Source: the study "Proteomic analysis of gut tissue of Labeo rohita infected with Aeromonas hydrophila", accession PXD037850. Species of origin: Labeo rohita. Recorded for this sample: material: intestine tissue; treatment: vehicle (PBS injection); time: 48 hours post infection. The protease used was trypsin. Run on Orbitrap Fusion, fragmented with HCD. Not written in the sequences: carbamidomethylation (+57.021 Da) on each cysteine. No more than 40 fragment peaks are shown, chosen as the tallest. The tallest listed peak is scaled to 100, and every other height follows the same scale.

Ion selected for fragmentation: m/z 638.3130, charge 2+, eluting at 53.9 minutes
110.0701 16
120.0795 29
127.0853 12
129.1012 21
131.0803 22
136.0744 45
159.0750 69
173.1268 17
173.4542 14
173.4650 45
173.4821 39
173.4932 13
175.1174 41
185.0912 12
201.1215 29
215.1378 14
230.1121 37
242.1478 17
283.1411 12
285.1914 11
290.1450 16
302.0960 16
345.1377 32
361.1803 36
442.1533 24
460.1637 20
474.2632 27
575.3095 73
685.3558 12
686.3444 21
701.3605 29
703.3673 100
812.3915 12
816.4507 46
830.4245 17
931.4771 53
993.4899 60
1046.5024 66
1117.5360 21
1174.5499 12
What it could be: {"TGADDLQTLADR": "high, 99%"}
Chemical formula: C51H86N16O22
Precursor mass error: +0.9 ppm
Cleavages seen: 11 of 11
Precursor neutral mass: 1274.611 Da
Residues whose order the peaks leave open: none
Peak assignments:
- 175.1174: y1
- 290.1450: y2
- 361.1803: y3
- 474.2632: y4
- 575.3095: y5
- 703.3673: y6
- 816.4507: y7
- 931.4771: y8
- 1046.5024: y9
- 1117.5360: y10
- 1174.5499: y11
- 159.0750: b2
- 230.1121: b3
- 345.1377: b4
- 460.1637: b5
- 685.3558: y6-H2O
- 686.3444: y6-NH3
- 442.1533: b5-H2O
- 131.0803: a2
- 215.1378: internal-TL
- 242.1478: internal-LQ
- 302.0960: internal-ADD